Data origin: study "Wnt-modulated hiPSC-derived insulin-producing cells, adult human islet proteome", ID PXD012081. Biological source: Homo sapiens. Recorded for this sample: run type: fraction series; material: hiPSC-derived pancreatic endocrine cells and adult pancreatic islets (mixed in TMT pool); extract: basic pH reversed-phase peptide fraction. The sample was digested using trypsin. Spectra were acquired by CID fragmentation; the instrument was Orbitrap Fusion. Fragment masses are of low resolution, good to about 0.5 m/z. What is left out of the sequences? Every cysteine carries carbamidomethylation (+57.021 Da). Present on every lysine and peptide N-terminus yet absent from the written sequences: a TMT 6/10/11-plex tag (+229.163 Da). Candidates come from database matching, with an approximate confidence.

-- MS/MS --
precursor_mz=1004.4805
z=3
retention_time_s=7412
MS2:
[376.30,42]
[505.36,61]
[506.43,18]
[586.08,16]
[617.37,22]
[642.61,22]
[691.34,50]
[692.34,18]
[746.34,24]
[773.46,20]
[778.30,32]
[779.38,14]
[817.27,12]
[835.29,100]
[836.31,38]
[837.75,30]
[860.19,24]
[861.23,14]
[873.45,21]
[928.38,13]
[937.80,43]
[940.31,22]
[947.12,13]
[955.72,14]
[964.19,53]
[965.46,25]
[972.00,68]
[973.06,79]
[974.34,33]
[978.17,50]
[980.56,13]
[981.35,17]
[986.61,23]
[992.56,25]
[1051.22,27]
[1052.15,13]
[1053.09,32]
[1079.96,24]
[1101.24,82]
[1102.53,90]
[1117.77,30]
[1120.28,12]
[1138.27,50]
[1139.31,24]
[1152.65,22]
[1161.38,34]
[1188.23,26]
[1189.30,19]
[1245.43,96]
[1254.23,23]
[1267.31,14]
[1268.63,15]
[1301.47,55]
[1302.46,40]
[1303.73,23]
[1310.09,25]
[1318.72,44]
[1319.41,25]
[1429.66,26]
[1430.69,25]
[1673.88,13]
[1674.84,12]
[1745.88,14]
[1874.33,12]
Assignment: CQVENLQSLQDEAESSEGSWEK
How sure: very high
Competing matches: n/a
PTMs: only the fixed ones
Calculated monoisotopic mass: 3010.4232 Da
Precursor mass error: -1.2 ppm
Bonds covered: 17 of 21
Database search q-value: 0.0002
Protein match: Nesprin-2 (SYNE2, Q8WXH0)
Taxon: Homo sapiens
Fragment ions: 376.30 y(1); 505.36 y(2); 506.43 y(2) 13C; 617.37 b(3); 691.34 y(3); 692.34 y(3) 13C; 746.34 b(4); 778.30 y(4); 779.38 y(4) 13C; 817.27 y(5)-H2O; 835.29 y(5); 836.31 y(5) 13C; 837.75 b(12)^2; 860.19 b(5); 861.23 b(5) 13C; 928.38 b(14)-H2O^2; 937.80 b(14)^2; 955.72 y(15)^2; 964.19 y(6); 972.00 b(15)-H2O^2; 981.35 b(15)^2; 1051.22 y(7); 1052.15 y(7) 13C; 1079.96 b(17)-H2O^2; 1101.24 b(7); 1117.77 b(18)^2; 1120.28 y(8)-H2O; 1138.27 y(8); 1139.31 y(8) 13C; 1161.38 b(19)^2; 1188.23 b(8); 1189.30 b(8) 13C; 1254.23 b(20)^2; 1267.31 y(9); 1301.47 b(9); 1302.46 b(9) 13C; 1318.72 b(21)^2; 1429.66 b(10); 1430.69 b(10) 13C